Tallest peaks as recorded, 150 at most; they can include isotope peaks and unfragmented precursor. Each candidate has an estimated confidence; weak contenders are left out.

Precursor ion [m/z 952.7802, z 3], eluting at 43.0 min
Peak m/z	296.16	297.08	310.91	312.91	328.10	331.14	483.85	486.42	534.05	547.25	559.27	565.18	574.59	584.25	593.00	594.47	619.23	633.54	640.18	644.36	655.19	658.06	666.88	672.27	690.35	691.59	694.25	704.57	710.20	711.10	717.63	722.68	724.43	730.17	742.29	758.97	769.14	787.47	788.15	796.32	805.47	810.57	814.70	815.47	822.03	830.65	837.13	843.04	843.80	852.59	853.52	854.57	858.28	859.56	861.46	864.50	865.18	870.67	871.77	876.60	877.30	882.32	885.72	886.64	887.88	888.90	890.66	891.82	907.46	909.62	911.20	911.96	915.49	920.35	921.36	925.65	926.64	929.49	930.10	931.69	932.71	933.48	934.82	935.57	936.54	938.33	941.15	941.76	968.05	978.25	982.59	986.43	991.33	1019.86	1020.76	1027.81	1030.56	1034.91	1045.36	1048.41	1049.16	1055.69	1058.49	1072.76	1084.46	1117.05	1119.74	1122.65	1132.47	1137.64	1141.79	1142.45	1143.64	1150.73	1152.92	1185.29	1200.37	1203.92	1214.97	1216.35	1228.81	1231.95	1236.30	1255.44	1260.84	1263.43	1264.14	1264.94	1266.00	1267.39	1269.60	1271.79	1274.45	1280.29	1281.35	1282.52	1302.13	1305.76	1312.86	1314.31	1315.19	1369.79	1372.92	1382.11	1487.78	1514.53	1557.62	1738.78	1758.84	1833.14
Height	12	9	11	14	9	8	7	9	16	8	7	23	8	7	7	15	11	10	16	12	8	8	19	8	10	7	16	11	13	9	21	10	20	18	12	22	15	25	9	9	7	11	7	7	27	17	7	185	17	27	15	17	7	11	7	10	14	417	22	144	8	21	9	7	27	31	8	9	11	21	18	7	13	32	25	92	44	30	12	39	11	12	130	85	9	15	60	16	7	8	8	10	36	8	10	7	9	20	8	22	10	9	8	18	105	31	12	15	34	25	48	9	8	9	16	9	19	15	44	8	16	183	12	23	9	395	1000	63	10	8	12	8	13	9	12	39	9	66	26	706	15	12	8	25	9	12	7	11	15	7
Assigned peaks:
y_5: 565.18
y_17++: 934.82
y_18++: 991.33
y_19++: 1048.41
y_20++: 1084.46
y_21++: 1141.79
y_22++: 1214.97
y_23++: 1263.43
y_23+++: 843.04
y_24++: 1314.31
y_17-H2O++: 925.65
y_21-H2O++: 1132.47
b_21-H2O++: 1137.64
y_24+++ or b_8: 876.60
Possible peptides:
  TQTPFDADLEEM[+15.9949]ALGTAQKVEAAM[+15.9949]EK - 99%
PTMs: oxidation on M12 and oxidation on M24
Matched intensity: 35%
Bonds covered: 9 of 25
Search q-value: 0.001
From protein: Methionine--tRNA ligase (metG, A0A136WIV1)
Residues: 378-403
Protein's organism: Anaerotignum neopropionicum
Observed mass: 2855.319 Da
Order not fixed by the main ion series: T1-Q2, E10-E21, A22-K26

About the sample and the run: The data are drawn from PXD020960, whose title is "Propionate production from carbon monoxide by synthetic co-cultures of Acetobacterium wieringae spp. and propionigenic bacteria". The study covers Acetobacterium wieringae and Anaerotignum neopropionicum DSM 3847. Conditions of this sample: strain: Acetobacterium wieringae strain JM + Anaerotignum neopropionicum DSM 3847; material: cell pellet; treatment: carbon monoxide with 20 mM acetate; medium: basal medium with 1 mM formate, 0.1 g/L yeast extract, 20 mM acetate, CO/N2/CO2 (50:30:20) headspace; time: day 15; extract: SDS lysate, in-gel trypsin digest; fraction: gel slice 1. The proteins were cleaved with trypsin. Note that the data were acquired on LTQ Orbitrap with CID fragmentation. Fragments were measured at unit resolution, so match them within 0.5 m/z.